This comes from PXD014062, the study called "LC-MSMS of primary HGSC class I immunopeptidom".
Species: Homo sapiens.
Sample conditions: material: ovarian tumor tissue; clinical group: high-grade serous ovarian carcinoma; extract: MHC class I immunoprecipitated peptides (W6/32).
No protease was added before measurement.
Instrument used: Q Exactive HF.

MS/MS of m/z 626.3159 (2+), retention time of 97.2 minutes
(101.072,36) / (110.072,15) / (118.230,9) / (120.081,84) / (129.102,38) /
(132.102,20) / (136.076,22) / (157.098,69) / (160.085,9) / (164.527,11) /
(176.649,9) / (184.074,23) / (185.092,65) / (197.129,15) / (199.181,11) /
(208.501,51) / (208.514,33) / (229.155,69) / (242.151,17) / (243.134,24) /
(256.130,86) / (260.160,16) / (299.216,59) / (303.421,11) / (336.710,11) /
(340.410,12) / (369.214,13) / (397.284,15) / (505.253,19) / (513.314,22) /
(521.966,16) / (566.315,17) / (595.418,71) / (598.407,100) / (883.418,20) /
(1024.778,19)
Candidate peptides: {"SPALNKMFCQL": "99%"}
PTMs: none
Calculated mass: 1250.6152 Da
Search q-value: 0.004
Protein: Cellular tumor antigen p53 (TP53, P04637)
Protein's organism: Homo sapiens
Order not fixed by the main ion series: S1-P2, N5-C9
Ion assignments:
mz,ion
132.102,y1
260.160,y2
883.418,y7
185.092,b2
256.130,b3
369.214,b4
242.151,y2-18
243.134,y2-17
157.098,a2
101.072,Imm-Q
120.081,Imm-F